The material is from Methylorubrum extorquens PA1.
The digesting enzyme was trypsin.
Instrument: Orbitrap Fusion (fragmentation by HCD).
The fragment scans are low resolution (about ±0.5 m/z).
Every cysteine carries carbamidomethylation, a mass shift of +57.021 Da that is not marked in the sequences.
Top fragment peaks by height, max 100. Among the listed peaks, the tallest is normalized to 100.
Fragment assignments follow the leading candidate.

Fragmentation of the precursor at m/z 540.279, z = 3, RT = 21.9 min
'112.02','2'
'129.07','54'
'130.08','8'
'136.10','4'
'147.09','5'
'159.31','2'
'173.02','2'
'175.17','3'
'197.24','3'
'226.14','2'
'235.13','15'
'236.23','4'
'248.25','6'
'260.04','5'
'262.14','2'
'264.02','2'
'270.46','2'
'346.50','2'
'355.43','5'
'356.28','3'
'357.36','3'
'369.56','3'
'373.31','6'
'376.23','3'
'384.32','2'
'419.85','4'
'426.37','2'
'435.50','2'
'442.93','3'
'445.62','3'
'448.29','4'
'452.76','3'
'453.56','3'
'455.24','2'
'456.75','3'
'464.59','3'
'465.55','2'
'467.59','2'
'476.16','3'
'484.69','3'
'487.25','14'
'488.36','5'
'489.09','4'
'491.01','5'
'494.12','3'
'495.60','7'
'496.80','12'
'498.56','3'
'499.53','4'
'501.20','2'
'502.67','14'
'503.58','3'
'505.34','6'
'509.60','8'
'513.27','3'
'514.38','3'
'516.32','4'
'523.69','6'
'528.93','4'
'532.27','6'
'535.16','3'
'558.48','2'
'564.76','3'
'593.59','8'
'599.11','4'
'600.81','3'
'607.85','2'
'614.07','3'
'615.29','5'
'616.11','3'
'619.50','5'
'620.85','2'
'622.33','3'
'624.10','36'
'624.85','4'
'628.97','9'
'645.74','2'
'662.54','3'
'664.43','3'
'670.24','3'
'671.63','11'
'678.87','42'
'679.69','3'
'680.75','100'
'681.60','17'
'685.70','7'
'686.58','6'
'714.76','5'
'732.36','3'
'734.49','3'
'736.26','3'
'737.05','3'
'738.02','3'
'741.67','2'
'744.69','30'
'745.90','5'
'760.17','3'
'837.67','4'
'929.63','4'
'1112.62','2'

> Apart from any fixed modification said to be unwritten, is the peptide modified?
The answer is no.

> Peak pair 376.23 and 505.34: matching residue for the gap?
Subtraction gives 129.11, which matches the residue mass of glutamate (E) (129.04).

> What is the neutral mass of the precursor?
In daltons, 1617.815, from (m/z − 1.00728) × 3.

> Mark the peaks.
y1-H2O 129.07
y1 147.09
b4-H2O^2+ 235.13
y2 248.25
b3 373.31
y4 376.23
b4 487.25
y13^3+ 496.80
y9^2+ 502.67
y5 505.34
y6 619.50
y11^2+ 624.10
y12-H2O^2+ 671.63
y12^2+ 680.75
y7 734.49
y13^2+ 744.69

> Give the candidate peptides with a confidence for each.
MKLNEIRDNEGATK (confident)

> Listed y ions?
y1, y2, y4, y5, y6, y7, y9, y11, y12 and y13.

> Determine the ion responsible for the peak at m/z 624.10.
Peak m/z 624.10 -> y11^2+: the last 11 residues (NEIRDNEGATK), charge 2+.

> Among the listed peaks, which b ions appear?
b3 and b4.